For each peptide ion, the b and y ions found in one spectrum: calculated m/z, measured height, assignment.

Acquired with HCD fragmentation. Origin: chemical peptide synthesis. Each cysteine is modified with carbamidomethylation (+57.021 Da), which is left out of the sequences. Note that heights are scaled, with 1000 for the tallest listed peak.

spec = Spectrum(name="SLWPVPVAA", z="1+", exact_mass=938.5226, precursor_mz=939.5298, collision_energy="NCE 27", moz=[201.1234, 357.2133, 387.2027, 484.2554, 553.3344, 583.3239, 680.3766, 739.4138, 779.4450, 850.4822], height=[30, 1000, 220, 330, 490, 180, 30, 160, 70, 40], assignment=["b2", "y4", "b3", "b4", "y6", "b5", "b6", "y7", "b7", "b8"])

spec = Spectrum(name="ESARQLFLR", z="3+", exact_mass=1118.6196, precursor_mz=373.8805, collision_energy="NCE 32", moz=[175.1190, 288.2030, 416.7612, 435.2714, 452.2798, 495.7958, 548.3555, 676.4141], height=[960, 560, 100, 1000, 170, 270, 140, 80], assignment=["y1", "y2", "y6^2+", "y3", "y7^2+", "y8^2+", "y4", "y5"])

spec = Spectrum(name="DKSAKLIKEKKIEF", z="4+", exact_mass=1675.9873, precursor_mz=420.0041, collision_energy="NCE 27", moz=[166.0863, 244.1292, 265.6503, 295.1288, 322.1923, 331.1612, 332.7050, 338.5378, 345.5463, 378.7343, 381.2362, 383.2410, 397.2263, 402.1983, 408.2129, 423.9345, 425.9393, 442.7818, 449.6184, 461.2738, 461.6292, 478.6291, 504.6434, 507.3031, 517.8159, 521.3274, 530.2933, 536.3079, 571.3506, 574.3579, 635.3981, 638.4054, 643.3774, 664.4028, 691.9401, 756.4614, 793.4454, 921.5404], height=[1000, 130, 60, 30, 100, 70, 40, 30, 10, 180, 30, 340, 30, 170, 30, 70, 50, 40, 30, 200, 130, 560, 610, 20, 450, 90, 160, 70, 30, 530, 150, 40, 30, 40, 10, 60, 50, 30], assignment=["y1", "b2", "b5^2+", "y2", "b6^2+", "b3", "y5^2+", "b9^3+", "y8^3+", "b7^2+", "b10^3+", "y9^3+", "y6^2+", "b4", "y3", "b11^3+", "y10^3+", "b8^2+", "y11^3+", "y7^2+", "b12^3+", "y12^3+", "b13^3+", "b9^2+", "y8^2+", "y13^3+", "b5", "y4", "b10^2+", "y9^2+", "b11^2+", "y10^2+", "b6", "y5", "b12^2+", "b7", "y6", "y7"])

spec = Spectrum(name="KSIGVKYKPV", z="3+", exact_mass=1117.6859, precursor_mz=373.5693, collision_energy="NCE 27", moz=[118.0863, 215.1390, 253.6523, 317.6998, 329.2183, 343.2340, 367.2340, 386.2398, 395.7447, 452.2867, 452.7844, 485.3082, 495.8028, 506.2973, 613.4032, 634.3923, 733.4607, 776.4665, 790.4822, 904.5615], height=[62, 825, 38, 112, 88, 112, 25, 100, 162, 162, 175, 125, 1000, 250, 25, 188, 12, 137, 175, 25], assignment=["y1", "y2", "y4^2+", "y5^2+", "b3", "y3", "y6^2+", "b4", "y7^2+", "y8^2+", "b8^2+", "b5", "y9^2+", "y4", "b6", "y5", "y6", "b7", "y7", "b8"])

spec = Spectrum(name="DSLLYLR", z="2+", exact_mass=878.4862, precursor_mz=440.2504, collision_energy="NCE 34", moz=[175.1190, 203.0663, 288.2030, 316.1503, 429.2344, 451.2664, 564.3504, 677.4344, 764.4665], height=[700, 190, 180, 70, 20, 830, 1000, 340, 20], assignment=["y1", "b2", "y2", "b3", "b4", "y3", "y4", "y5", "y6"])

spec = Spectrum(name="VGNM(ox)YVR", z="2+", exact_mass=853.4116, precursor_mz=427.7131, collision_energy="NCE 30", moz=[136.0737, 157.0972, 175.1190, 271.1401, 274.1874, 292.6467, 349.6682, 378.1789, 418.1755, 437.2507, 584.2861, 698.3290, 755.3505], height=[130, 190, 210, 80, 150, 80, 90, 50, 20, 390, 270, 230, 1000], assignment=["Y immonium", "b2", "y1", "b3", "y2", "y4^2+", "y5^2+", "y6^2+", "b4", "y3", "y4", "y5", "y6"])

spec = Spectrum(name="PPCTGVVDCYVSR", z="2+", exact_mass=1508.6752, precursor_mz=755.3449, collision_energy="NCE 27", moz=[684.3134, 706.8185, 799.3403, 826.3763, 898.4088, 1054.4987, 1155.5463, 1315.5769, 1412.6296], height=[300, 1000, 200, 100, 200, 200, 300, 200, 200], assignment=["y5", "y12^2+", "y6", "b8", "y7", "y9", "y10", "y11", "y12"])

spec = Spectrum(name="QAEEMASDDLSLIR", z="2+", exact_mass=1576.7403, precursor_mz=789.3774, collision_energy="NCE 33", moz=[175.1190, 200.1030, 288.2030, 329.1456, 401.2871, 458.1881, 488.3191, 589.2286, 601.4032, 716.4301, 831.4570, 918.4891, 989.5262, 1120.5667, 1249.6093, 1378.6519, 1449.6890], height=[230, 250, 70, 210, 80, 90, 160, 30, 410, 290, 240, 820, 1000, 550, 300, 350, 80], assignment=["y1", "b2", "y2", "b3", "y3", "b4", "y4", "b5", "y5", "y6", "y7", "y8", "y9", "y10", "y11", "y12", "y13"])

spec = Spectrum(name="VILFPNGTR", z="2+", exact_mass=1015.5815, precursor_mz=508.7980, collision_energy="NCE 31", moz=[175.1190, 213.1598, 272.6455, 326.2438, 346.1797, 447.2310, 544.2838, 691.3522, 804.4363, 917.5203], height=[30, 490, 150, 190, 40, 10, 830, 470, 1000, 40], assignment=["y1", "b2", "y5^2+", "b3", "y6^2+", "y4", "y5", "y6", "y7", "y8"])

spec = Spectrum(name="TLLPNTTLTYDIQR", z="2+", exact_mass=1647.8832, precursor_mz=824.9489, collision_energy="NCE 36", moz=[175.1190, 215.1390, 303.1775, 328.2231, 416.2616, 531.2885, 661.3409, 694.3519, 795.3995, 908.4836, 1009.5313, 1110.5790, 1224.6219, 1321.6747, 1434.7587], height=[200, 1000, 90, 40, 570, 160, 50, 290, 640, 450, 410, 410, 280, 850, 50], assignment=["y1", "b2", "y2", "b3", "y3", "y4", "y11^2+", "y5", "y6", "y7", "y8", "y9", "y10", "y11", "y12"])

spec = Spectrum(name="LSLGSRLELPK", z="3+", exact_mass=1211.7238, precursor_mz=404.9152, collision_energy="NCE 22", moz=[201.1234, 244.1656, 357.2496, 450.2691, 506.8111, 550.3271, 856.4887], height=[120, 60, 20, 220, 730, 1000, 30], assignment=["b2", "y2", "y3", "y8^2+", "y9^2+", "y10^2+", "b8"])

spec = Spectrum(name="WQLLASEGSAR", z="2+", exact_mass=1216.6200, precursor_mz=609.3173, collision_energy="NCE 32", moz=[175.1190, 246.1561, 315.1452, 390.2096, 428.2292, 519.2521, 541.3133, 606.2842, 677.3213, 790.4053, 903.4894, 1031.5480], height=[50, 10, 570, 140, 180, 70, 10, 280, 560, 580, 1000, 110], assignment=["y1", "y2", "b2", "y4", "b3", "y5", "b4", "y6", "y7", "y8", "y9", "y10"])